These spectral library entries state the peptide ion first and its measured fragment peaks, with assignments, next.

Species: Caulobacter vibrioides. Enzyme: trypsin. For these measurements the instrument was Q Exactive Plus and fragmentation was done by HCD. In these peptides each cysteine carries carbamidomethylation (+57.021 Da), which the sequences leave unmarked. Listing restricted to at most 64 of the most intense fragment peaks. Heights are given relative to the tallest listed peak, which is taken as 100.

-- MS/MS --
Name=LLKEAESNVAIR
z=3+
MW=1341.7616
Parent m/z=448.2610
97.298 (rel. 2)
102.055 (rel. 10) (Imm-E)
104.053 (rel. 2)
120.081 (rel. 5)
129.102 (rel. 45)
129.112 (rel. 2) (Imm-R)
130.087 (rel. 2)
136.075 (rel. 3)
149.023 (rel. 7)
149.045 (rel. 2)
157.097 (rel. 2)
157.134 (rel. 7)
158.092 (rel. 2) (y1-NH3)
167.034 (rel. 2)
167.056 (rel. 16)
168.056 (rel. 10)
169.051 (rel. 10)
175.106 (rel. 2)
175.119 (rel. 30) (y1)
185.129 (rel. 5)
186.124 (rel. 2)
199.071 (rel. 2)
199.180 (rel. 26) (a2)
201.088 (rel. 2)
202.082 (rel. 2)
224.063 (rel. 5)
226.041 (rel. 2)
227.175 (rel. 6) (b2)
240.134 (rel. 5)
242.186 (rel. 2)
258.144 (rel. 2)
269.653 (rel. 3)
271.176 (rel. 3) (y2-NH3)
272.172 (rel. 6)
288.203 (rel. 21) (y2)
343.014 (rel. 2)
344.015 (rel. 6)
345.994 (rel. 3)
359.031 (rel. 4)
359.240 (rel. 66) (y3)
360.029 (rel. 27)
361.026 (rel. 51)
362.026 (rel. 100)
363.024 (rel. 10)
432.090 (rel. 10)
458.223 (rel. 5) (int(KEAE))
458.308 (rel. 19) (y4)
470.255 (rel. 2)
541.786 (rel. 2)
550.291 (rel. 3) (y10-NH3(2+))
555.330 (rel. 3) (y5-NH3)
558.805 (rel. 5) (y10(2+))
571.309 (rel. 2)
572.349 (rel. 6) (y5)
642.360 (rel. 5) (y6-NH3)
659.289 (rel. 2)
659.385 (rel. 5) (y6)
771.408 (rel. 2) (y7-NH3)
842.431 (rel. 6) (y8-NH3)
859.456 (rel. 5) (y8)
885.465 (rel. 4) (b8)
971.477 (rel. 6) (y9-NH3)
972.466 (rel. 2)
988.502 (rel. 5) (y9)
ID confidence: secure, 99%

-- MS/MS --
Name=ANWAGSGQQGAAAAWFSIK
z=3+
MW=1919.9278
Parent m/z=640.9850
132.081 (rel. 7)
147.113 (rel. 10) (y1)
158.096 (rel. 10)
159.092 (rel. 100) (Imm-W)
169.061 (rel. 4) (b2-NH3)
170.059 (rel. 10)
186.088 (rel. 30) (b2)
187.087 (rel. 6)
204.135 (rel. 21)
213.102 (rel. 7)
228.422 (rel. 6)
228.442 (rel. 6)
230.128 (rel. 27) (int(WA-CO))
241.098 (rel. 7)
251.120 (rel. 6)
258.123 (rel. 60) (int(WA))
297.118 (rel. 7)
330.140 (rel. 5) (int(GSGQ))
347.231 (rel. 14) (y3)
372.167 (rel. 9) (b3)
391.233 (rel. 5)
405.193 (rel. 30) (int(AWF))
420.206 (rel. 6)
422.189 (rel. 5)
443.202 (rel. 8) (b4)
494.293 (rel. 18) (y4)
535.235 (rel. 8)
542.245 (rel. 7)
632.285 (rel. 9)
680.373 (rel. 16) (y5)
727.357 (rel. 6)
745.373 (rel. 59)
751.413 (rel. 21) (y6)
822.454 (rel. 25) (y7)
876.409 (rel. 8)
893.489 (rel. 20) (y8)
936.927 (rel. 6)
1021.543 (rel. 20) (y10)
1023.479 (rel. 18)
ID confidence: secure, 99%

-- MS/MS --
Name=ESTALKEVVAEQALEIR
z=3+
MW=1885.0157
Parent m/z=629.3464
136.075 (rel. 7)
155.081 (rel. 6) (int(TA-H2O))
157.134 (rel. 5) (int(AL-CO))
158.093 (rel. 7) (y1-NH3)
169.133 (rel. 14)
171.076 (rel. 5)
173.092 (rel. 29) (int(TA))
175.119 (rel. 43) (y1)
183.150 (rel. 7)
185.127 (rel. 5) (int(AL))
189.086 (rel. 7) (a2)
193.096 (rel. 9)
197.128 (rel. 6)
199.071 (rel. 10) (b2-H2O)
201.087 (rel. 28) (int(AE))
214.118 (rel. 22)
215.140 (rel. 5)
217.082 (rel. 6) (b2)
240.097 (rel. 24)
254.151 (rel. 5)
258.103 (rel. 6)
258.143 (rel. 6) (int(KE))
284.159 (rel. 5)
288.203 (rel. 82) (y2)
300.117 (rel. 8) (b3-H2O)
311.134 (rel. 9) (int(AEQ-H2O))
329.145 (rel. 6) (int(AEQ))
356.210 (rel. 18) (y6-H2O(2+))
371.155 (rel. 34) (b4-H2O)
389.162 (rel. 5)
399.226 (rel. 5) (int(EVVA))
417.248 (rel. 43) (y3)
456.280 (rel. 17) (int(KEVV))
484.239 (rel. 10) (b5-H2O)
493.776 (rel. 24)
527.319 (rel. 18)
530.330 (rel. 70) (y4)
601.367 (rel. 100) (y5)
640.404 (rel. 8)
678.842 (rel. 6)
712.398 (rel. 33) (y6-NH3)
716.395 (rel. 21)
729.425 (rel. 87) (y6)
741.378 (rel. 23) (b7-H2O)
759.387 (rel. 17) (b7)
790.420 (rel. 7)
823.429 (rel. 8)
840.460 (rel. 38)
841.449 (rel. 20) (y7-NH3)
858.461 (rel. 69) (b8)
912.484 (rel. 8) (y8-NH3)
922.549 (rel. 7)
929.506 (rel. 59) (y8)
939.518 (rel. 7) (b9-H2O)
957.527 (rel. 7) (b9)
986.534 (rel. 8)
987.550 (rel. 7)
1028.567 (rel. 25) (b10)
ID confidence: secure, 99%

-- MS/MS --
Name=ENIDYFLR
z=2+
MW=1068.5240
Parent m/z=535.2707
74.061 (rel. 8)
84.045 (rel. 24) (Imm-E-H2O)
84.081 (rel. 17)
86.097 (rel. 100) (Imm-L/I)
88.040 (rel. 3) (Imm-D)
101.071 (rel. 2)
102.055 (rel. 19) (a1)
104.053 (rel. 5)
110.072 (rel. 3)
120.081 (rel. 13) (Imm-F)
129.102 (rel. 27)
130.065 (rel. 3)
130.086 (rel. 5)
136.076 (rel. 12) (Imm-Y)
143.118 (rel. 2)
147.112 (rel. 5)
157.060 (rel. 2)
157.133 (rel. 2)
158.092 (rel. 3) (y1-NH3)
159.092 (rel. 5)
167.056 (rel. 2)
169.097 (rel. 5)
173.092 (rel. 5)
175.119 (rel. 29) (y1)
181.061 (rel. 3)
188.070 (rel. 2)
189.087 (rel. 5)
191.103 (rel. 5)
199.071 (rel. 7)
200.139 (rel. 5)
201.086 (rel. 3)
201.123 (rel. 5) (int(ID-CO))
209.055 (rel. 3)
216.098 (rel. 5) (a2)
226.082 (rel. 19) (b2-H2O)
226.118 (rel. 2)
227.066 (rel. 2) (b2-NH3)
228.213 (rel. 5)
229.118 (rel. 6) (int(ID))
239.095 (rel. 6)
244.092 (rel. 21) (b2)
244.165 (rel. 2)
271.176 (rel. 6) (y2-NH3)
279.098 (rel. 2) (int(DY))
288.204 (rel. 13) (y2)
294.145 (rel. 17)
299.063 (rel. 5)
311.140 (rel. 2) (int(YF))
311.172 (rel. 11)
312.154 (rel. 2)
325.197 (rel. 2)
339.167 (rel. 5) (b3-H2O)
341.182 (rel. 2)
360.199 (rel. 2)
363.747 (rel. 2)
391.160 (rel. 9)
435.272 (rel. 23) (y3)
454.193 (rel. 3) (b4-H2O)
598.334 (rel. 46) (y4)
695.348 (rel. 3) (y5-H2O)
713.361 (rel. 45) (y5)
726.487 (rel. 4)
826.444 (rel. 18) (y6)
940.475 (rel. 2)
ID confidence: secure, 99%